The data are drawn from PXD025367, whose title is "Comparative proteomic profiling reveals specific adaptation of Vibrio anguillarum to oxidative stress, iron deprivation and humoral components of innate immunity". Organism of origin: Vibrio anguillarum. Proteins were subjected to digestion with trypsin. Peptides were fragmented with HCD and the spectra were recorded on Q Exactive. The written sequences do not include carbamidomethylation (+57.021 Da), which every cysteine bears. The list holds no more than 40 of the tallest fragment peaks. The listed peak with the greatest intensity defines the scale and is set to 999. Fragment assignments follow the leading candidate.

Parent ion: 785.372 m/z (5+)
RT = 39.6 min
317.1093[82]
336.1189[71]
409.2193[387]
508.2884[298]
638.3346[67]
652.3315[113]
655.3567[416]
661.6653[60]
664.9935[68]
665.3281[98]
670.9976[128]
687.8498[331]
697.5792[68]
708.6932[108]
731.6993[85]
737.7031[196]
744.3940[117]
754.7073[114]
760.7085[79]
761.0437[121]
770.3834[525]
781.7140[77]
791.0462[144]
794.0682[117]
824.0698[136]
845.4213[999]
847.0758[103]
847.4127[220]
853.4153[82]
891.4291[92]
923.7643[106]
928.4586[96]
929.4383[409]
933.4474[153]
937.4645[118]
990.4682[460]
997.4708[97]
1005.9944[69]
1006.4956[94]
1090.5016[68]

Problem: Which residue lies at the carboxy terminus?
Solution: Arginine (R).

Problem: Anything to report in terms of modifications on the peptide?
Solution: No modifications to list.

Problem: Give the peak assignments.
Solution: b15^2 (845.4213), y6 (770.3834), y8 (990.4682), y5 (655.3567), b25^3 (929.4383), y3 (409.2193), b12^2 (687.8498), y4 (508.2884), b20^3 (737.7031), y7 (933.4474), b21^3 (791.0462), b22^3 (824.0698), b18^3 (670.9976), b17^2 (937.4645), b13^2 (744.3940), b11^2 (652.3315), b19^3 (708.6932), b27^3 (997.4708), b17-H2O^2 (928.4586), b18^2 M+1 (1006.4956), internal-SND (317.1093), internal-GYD (336.1189), b18^2 (1005.9944), y5-NH3 (638.3346)

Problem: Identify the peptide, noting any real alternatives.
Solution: YRENRPGYPGIAISDPSHLSCVSNDFGYDFVFSR
Confidence: 99%
Not ruled out: none in contention

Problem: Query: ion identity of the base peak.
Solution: Ion b15^2 is the peak at m/z 845.4213: the first 15 residues (YRENRPGYPGIAISD), charge 2+.

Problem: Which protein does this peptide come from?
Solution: Phosphoheptose isomerase (lpcA, A0A191W5M0), residues 70 to 103.

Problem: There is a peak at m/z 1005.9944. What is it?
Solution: The peak at m/z 1005.9944 belongs to b18^2, i.e. the first 18 residues (YRENRPGYPGIAISDPSH), charge 2+.

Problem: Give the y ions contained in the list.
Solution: y3, y4, y5, y6, y7 and y8.